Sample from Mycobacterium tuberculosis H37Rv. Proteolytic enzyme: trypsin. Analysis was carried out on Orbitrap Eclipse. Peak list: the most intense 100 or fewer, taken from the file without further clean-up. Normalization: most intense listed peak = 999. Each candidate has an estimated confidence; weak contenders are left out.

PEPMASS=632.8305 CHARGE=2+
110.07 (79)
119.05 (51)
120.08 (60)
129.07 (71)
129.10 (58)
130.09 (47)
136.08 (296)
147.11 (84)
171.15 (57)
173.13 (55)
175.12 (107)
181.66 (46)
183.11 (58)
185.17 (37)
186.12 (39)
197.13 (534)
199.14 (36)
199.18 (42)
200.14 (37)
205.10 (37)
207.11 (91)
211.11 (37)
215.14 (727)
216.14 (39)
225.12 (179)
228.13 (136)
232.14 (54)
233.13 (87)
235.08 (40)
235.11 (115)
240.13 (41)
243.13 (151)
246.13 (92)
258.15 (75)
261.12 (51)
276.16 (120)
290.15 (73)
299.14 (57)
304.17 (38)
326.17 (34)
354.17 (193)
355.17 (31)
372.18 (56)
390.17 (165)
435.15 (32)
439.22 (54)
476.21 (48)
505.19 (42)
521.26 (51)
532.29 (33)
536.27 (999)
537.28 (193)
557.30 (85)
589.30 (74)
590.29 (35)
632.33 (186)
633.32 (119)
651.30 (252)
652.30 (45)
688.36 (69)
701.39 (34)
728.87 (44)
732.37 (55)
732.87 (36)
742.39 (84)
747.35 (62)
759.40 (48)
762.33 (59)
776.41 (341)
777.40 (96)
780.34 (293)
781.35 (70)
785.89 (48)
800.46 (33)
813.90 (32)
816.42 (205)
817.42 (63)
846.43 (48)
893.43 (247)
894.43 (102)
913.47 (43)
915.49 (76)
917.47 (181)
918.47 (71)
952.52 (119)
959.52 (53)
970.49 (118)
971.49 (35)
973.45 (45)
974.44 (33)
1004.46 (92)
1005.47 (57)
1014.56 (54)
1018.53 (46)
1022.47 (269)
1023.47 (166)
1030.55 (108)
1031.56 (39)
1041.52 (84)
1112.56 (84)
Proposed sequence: YALTGAVIADDR (0.90)
Monoisotopic mass: 1263.6459 Da; Precursor error: +0.4 ppm; Bond coverage: 9 of 11; Taxon: Mycobacterium tuberculosis; Residues the ladder does not order: Y1-A2, A9-D10
Labelled peaks:
136.08 → imm. Y
816.42 → y8
917.47 → y9
235.11 → b2
1030.55 → y10
175.12 → y1
207.11 → a2
589.30 → y5
290.15 → y2
918.47 → y9 13C
688.36 → y6
817.42 → y8 13C
476.21 → y4
759.40 → y7
1031.56 → y10 13C
590.29 → y5 13C
Probable co-eluting peptide: EIELEDPYEK, charge 2, m/z 632.80; its peaks: y1 147.11, b2 243.13, y2 276.16, b3 372.18, y3 439.22, y4 536.27, y5 651.30, y6 780.34, y7 893.43, y8 1022.47